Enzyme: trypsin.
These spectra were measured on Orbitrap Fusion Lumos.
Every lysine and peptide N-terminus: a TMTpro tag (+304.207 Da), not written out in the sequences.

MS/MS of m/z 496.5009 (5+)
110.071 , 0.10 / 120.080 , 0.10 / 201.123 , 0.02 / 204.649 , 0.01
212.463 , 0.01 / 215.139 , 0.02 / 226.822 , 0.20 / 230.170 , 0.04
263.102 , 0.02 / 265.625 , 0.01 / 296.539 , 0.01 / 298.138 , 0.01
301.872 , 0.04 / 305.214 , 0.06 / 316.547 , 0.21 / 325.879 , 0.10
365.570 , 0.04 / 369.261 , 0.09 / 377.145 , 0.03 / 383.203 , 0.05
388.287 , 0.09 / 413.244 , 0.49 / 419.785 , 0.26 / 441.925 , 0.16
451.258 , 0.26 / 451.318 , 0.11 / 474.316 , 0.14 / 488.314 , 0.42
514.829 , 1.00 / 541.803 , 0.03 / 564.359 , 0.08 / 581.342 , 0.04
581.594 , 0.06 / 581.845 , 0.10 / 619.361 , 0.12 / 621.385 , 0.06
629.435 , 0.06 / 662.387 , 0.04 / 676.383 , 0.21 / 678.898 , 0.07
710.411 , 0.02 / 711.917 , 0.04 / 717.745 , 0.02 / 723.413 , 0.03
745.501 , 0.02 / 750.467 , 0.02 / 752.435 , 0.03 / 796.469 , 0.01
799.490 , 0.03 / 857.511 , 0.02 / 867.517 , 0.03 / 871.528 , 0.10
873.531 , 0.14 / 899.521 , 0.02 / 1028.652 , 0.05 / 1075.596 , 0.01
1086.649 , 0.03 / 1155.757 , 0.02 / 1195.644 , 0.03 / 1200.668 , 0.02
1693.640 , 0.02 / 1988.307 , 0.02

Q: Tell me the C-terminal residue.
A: It is arginine (R).

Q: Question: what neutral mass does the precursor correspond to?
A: By the relation M = (m/z − 1.00728) × 5, M is 2477.468 Da.

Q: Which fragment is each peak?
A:
- 1028.652: y6
- 514.829: y6²⁺
- 564.359: y7²⁺ +V
- 621.385: y8²⁺ +N
- 678.898: y9²⁺ +D
- 752.435: y10²⁺ +F
- 369.261: b1²⁺ +K
- 419.785: b2²⁺ +T
- 488.314: b3²⁺ +H
- 325.879: b3³⁺
- 619.361: b5²⁺ +FD
- 413.244: b5³⁺
- 676.383: b6²⁺ +N
- 451.258: b6³⁺
- 383.203: y3-NH3
- 263.102: int(FD)
- 377.145: int(FDN)
- 110.071: immonium H
- 120.080: immonium F
- 305.214: cleaved tag

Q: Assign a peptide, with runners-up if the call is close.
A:
  KTHFDNVPVKPQR 0.99

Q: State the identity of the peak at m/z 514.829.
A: The ion y6²⁺ gives the peak at m/z 514.829; it corresponds to the last 6 residues (PVKPQR), charge 2+.

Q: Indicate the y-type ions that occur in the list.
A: y6, y7, y8, y9 and y10.

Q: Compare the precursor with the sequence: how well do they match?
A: The m/z should be 496.5010 in theory, so the error is -0.3 ppm.

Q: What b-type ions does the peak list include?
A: b1, b2, b3, b5 and b6.